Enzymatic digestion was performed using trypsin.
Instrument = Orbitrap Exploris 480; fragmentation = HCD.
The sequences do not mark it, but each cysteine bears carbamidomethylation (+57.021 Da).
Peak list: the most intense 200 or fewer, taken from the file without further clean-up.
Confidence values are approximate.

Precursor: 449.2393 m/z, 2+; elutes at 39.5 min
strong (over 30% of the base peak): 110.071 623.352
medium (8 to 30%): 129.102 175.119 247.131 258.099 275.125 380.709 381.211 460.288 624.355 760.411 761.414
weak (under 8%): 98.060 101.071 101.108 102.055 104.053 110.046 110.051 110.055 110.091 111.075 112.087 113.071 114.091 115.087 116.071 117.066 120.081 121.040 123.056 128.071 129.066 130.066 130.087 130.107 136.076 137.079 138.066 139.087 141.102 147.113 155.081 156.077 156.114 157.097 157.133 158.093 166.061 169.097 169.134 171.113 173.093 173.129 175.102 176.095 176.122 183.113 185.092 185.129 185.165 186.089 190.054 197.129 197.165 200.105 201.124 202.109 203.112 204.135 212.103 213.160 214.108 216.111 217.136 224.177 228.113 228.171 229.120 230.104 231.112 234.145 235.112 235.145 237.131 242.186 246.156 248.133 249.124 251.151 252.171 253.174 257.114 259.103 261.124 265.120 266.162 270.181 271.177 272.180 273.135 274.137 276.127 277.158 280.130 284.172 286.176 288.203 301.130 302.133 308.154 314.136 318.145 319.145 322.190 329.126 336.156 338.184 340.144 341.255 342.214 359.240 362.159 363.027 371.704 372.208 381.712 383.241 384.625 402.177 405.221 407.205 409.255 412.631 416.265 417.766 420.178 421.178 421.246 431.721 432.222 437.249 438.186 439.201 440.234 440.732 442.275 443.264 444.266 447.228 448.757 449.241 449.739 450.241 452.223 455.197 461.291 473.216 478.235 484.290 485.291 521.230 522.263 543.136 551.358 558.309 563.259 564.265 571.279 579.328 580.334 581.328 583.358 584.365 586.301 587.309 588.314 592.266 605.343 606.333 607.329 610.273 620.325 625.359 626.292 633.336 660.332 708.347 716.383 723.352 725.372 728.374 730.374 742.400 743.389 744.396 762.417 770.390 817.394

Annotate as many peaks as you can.
175.12: y1 +R
288.20: y2 +L
359.24: y3 +A
460.29: y4 +T
623.35: y5 +Y
760.41: y6 +H
380.71: y6^2
275.13: b2 +HH
438.19: b3 +Y
610.27: b5 +TA
723.35: b6 +L
158.09: y1-17
271.18: y2-17
342.21: y3-17
442.28: y4-18
443.26: y4-17
605.34: y5-18
742.40: y6-18
743.39: y6-17
371.70: y6-18^2
257.11: b2-18
420.18: b3-18
521.23: b4-18
592.27: b5-18
247.13: a2
440.23: prec-18^2
449.24: prec^2
155.08: internal-TA-18
157.13: internal-AL-28
173.09: internal-TA
185.13: internal-AL
265.12: internal-YT
273.14: internal-HY-28
286.18: internal-TAL
301.13: internal-HY
318.15: internal-YTA-18
336.16: internal-YTA
402.18: internal-HYT
473.22: internal-HYTA
110.07: imm. H
112.09: imm. R-17
136.08: imm. Y
111.08: imm. H isotope
137.08: imm. Y isotope
176.12: y1 isotope
248.13: a2 isotope
272.18: y2-17 isotope
274.14: internal-HY-28 isotope
276.13: b2 isotope
302.13: internal-HY isotope
319.15: internal-YTA-18 isotope
372.21: y6-18^2 isotope
381.21: y6^2 isotope
381.71: y6^2 2nd isotope
421.18: b3-18 isotope
440.73: prec-18^2 isotope
444.27: y4-17 isotope
449.74: prec^2 isotope
450.24: prec^2 2nd isotope
461.29: y4 isotope
624.36: y5 isotope
625.36: y5 2nd isotope
744.40: y6-17 isotope
761.41: y6 isotope
762.42: y6 2nd isotope

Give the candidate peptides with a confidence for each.
HHYTALR (confidence 0.99)

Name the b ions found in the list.
b2, b3, b5 and b6.

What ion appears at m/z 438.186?
m/z 438.186 is assigned as b3, that is, the first 3 residues (HHY), charge 1+.